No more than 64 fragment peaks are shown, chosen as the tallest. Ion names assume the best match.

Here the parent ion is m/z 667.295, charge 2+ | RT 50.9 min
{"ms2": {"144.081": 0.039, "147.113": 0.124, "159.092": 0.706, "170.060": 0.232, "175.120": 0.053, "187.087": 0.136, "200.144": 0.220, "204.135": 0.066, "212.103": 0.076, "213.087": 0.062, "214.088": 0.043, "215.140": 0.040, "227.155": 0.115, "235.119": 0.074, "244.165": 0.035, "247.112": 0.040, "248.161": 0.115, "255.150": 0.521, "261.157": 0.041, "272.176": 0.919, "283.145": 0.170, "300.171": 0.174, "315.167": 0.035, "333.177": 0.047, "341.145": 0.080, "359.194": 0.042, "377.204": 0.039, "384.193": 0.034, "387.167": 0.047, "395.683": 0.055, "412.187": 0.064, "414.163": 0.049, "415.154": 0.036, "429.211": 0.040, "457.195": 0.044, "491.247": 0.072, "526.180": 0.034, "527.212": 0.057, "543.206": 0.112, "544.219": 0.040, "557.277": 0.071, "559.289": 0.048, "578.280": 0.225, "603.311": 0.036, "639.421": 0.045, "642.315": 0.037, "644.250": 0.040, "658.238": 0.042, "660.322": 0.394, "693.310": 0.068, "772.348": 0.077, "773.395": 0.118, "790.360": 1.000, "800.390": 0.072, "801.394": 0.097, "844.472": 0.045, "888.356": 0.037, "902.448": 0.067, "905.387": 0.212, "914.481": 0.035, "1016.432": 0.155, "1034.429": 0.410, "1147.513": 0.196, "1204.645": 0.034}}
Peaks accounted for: 147.11 -> y_1 +K; 248.16 -> y_2 +T; 377.20 -> y_3 +E; 491.25 -> y_4 +N; 578.28 -> y_5 +S; 693.31 -> y_6 +D; 790.36 -> y_7 +P; 395.68 -> y_7++; 905.39 -> y_8 +D; 1034.43 -> y_9 +E; 1147.51 -> y_10 +L; 300.17 -> b_2 +WL; 429.21 -> b_3 +E; 359.19 -> y_3-H2O; 772.35 -> y_7-H2O; 387.17 -> y_7-NH3++; 888.36 -> y_8-NH3; 272.18 -> a_2; 213.09 -> internal DP; 414.16 -> internal PDSN; 543.21 -> internal PDSNE; 644.25 -> internal PDSNET; 159.09 -> immonium W
Putative peptide: WLEDPDSNETK
Certainty: 90%
Monoisotopic mass: 1332.5834 Da | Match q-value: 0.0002 | Precursor neutral mass: 1332.575 Da | Residues the ladder does not order: none

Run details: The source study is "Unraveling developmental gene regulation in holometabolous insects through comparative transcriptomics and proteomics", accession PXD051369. Organism(s): Bombyx mori. Sample details: material: whole animal; time: pupa, day 3 post-pupation; stage: pupa. Protease: trypsin. Spectra were recorded on Orbitrap Exploris 480 using HCD fragmentation.